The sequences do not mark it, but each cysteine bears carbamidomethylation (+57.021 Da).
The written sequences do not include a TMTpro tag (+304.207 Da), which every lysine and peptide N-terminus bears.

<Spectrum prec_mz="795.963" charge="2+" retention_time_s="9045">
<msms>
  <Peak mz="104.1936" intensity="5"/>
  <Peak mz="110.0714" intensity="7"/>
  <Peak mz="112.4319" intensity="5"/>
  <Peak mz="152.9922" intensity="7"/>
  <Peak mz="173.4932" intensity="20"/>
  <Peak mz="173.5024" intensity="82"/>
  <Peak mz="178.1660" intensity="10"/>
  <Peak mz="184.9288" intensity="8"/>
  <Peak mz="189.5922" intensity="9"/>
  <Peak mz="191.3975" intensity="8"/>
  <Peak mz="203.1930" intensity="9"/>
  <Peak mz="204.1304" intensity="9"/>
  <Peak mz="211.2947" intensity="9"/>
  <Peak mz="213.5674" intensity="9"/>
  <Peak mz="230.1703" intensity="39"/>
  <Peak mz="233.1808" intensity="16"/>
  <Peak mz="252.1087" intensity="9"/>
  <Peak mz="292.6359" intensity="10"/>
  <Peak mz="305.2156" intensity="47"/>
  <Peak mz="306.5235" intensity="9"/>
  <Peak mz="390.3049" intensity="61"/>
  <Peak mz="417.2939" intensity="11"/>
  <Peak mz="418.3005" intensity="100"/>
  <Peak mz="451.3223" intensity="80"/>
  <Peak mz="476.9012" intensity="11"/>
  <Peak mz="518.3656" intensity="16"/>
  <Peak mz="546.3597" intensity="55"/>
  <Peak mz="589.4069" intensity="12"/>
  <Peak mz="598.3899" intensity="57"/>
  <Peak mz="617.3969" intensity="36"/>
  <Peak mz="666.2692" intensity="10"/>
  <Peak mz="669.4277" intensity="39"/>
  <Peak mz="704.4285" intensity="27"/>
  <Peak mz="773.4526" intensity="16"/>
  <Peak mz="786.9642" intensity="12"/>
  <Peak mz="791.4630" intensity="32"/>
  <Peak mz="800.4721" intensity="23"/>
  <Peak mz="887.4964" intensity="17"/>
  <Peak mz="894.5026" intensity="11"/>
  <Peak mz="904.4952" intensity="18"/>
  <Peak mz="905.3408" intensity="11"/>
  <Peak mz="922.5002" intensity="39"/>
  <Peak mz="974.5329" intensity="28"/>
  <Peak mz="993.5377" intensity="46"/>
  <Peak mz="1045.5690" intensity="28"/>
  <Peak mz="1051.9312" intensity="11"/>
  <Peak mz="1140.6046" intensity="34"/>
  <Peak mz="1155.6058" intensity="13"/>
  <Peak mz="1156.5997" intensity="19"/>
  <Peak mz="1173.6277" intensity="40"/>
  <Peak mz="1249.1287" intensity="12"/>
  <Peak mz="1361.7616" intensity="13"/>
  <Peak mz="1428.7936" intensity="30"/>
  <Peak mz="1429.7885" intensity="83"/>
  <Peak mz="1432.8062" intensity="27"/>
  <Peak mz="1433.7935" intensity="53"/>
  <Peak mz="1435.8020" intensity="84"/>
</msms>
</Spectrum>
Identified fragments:
451.3223	y1 +K
598.3899	y2 +F
669.4277	y3 +A
800.4721	y4 +M
887.4964	y5 +S
974.5329	y6 +S
1045.5690	y7 +A
1173.6277	y8 +Q
418.3005	b1 +I
546.3597	b2 +Q
617.3969	b3 +A
704.4285	b4 +S
791.4630	b5 +S
922.5002	b6 +M
993.5377	b7 +A
1140.6046	b8 +F
1156.5997	y8-NH3
773.4526	b5-H2O
904.4952	b6-H2O
390.3049	a1
518.3656	a2
589.4069	a3
894.5026	a6
786.9642	p-H2O²⁺
305.2156	whole tag
Candidate peptides: {"IQASSMAFK": "near certain"}
Modifications: only the fixed ones; Molecular formula: C59[13C]14H121N13[15N]4O19S; Calculated monoisotopic mass: 1589.9096 Da; Explained intensity: 58%; Bonds covered: 8 of 8; Protein's organism: Mus musculus

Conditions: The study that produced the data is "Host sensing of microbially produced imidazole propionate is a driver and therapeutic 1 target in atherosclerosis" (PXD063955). The sample originates from Mus musculus. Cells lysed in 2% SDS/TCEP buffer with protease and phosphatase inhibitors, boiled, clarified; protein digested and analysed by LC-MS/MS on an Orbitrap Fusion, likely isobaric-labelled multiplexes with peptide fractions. The digest was prepared with trypsin. Fragment spectra were generated by HCD and measured on Orbitrap Fusion.